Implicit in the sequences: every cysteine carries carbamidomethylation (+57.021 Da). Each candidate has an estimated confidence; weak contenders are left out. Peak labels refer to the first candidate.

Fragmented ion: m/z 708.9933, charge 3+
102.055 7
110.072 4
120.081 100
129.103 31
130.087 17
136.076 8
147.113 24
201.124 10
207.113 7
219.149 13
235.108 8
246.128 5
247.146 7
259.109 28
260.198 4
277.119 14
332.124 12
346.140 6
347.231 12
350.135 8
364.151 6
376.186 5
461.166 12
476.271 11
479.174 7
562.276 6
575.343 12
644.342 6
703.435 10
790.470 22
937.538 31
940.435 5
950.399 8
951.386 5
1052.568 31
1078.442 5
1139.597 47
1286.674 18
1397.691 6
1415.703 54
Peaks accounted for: y(4) 562.276 | y(8) 950.399 | y(9) 1078.442 | b(2) 247.146 | b(3) 376.186 | a(2) 219.149 | imm. E 102.055 | imm. H 110.072 | imm. F 120.081 | imm. Y 136.076
Match: VFEVCLADLQGSEDHSYR, probability 0.90
Monoisotopic mass: 2123.9582 Da
Error: -0.1 ppm
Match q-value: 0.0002
From protein: Small ribosomal subunit protein eS1 (RPS1, P40910)
Position in protein: 65-82
Species: Candida albicans

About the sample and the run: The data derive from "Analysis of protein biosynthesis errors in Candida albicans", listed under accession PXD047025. The sample originates from Candida albicans. Recorded for this sample: strain: T0; genotype: wild type; material: cells; medium: YPD; time: exponential phase (OD 1.0-1.5). The enzyme used for digestion was trypsin. Tandem mass spectra were obtained on Q Exactive.